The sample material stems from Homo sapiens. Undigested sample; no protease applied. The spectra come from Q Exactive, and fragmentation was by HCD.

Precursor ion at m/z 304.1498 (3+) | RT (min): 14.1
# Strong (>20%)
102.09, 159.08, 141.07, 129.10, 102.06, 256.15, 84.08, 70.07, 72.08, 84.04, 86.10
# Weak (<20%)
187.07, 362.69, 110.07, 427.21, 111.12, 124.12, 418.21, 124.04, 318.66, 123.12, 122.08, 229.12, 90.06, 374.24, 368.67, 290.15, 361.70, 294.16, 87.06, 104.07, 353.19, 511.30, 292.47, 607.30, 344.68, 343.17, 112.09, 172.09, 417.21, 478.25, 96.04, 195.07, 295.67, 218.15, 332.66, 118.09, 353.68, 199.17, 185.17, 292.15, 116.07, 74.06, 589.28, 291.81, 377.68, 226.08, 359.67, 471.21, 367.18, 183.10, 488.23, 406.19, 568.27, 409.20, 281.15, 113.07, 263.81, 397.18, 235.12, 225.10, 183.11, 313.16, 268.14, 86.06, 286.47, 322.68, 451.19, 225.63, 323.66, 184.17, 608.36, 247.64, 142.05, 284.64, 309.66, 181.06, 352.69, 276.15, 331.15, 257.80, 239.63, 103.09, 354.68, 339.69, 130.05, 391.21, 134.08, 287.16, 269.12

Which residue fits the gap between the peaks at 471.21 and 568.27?
With a residue mass of 97.05, proline (P) matches the gap of 97.06.

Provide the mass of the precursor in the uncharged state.
It is 909.428 Da, since (m/z − 1.00728) × 3 gives that value.

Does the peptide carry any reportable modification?
Nope.

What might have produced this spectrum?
{"GERPSHEV": "near certain, 99%"}

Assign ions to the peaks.
a2+ = 159.08 | imm. E = 102.06 | imm. P = 70.07 | imm. V = 72.08 | imm. E-H2O = 84.04 | b2+ = 187.07 | y6++ = 362.69 | imm. H = 110.07 | y7++ = 427.21 | y7-H2O++ = 418.21 | y2-H2O+ = 229.12 | b3+ = 343.17 | imm. R-NH3 = 112.09 | b3++ = 172.09 | int(RPSH) = 478.25 | b6++ = 332.66 | y1+ = 118.09 | y6-H2O++ = 353.68 | y4+ = 471.21 | y5+ = 568.27 | b7++ = 397.18 | int(PSHE) = 451.19 | y5++ = 284.64

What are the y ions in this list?
y1, y4, y5, y6 and y7.

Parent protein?
RNA helicase aquarius (AQR, O60306), residues 1345 to 1352.

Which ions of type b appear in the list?
b2, b3, b6 and b7.

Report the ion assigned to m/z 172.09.
Assignment for m/z 172.09: b3++, i.e. the first 3 residues (GER), charge 2+.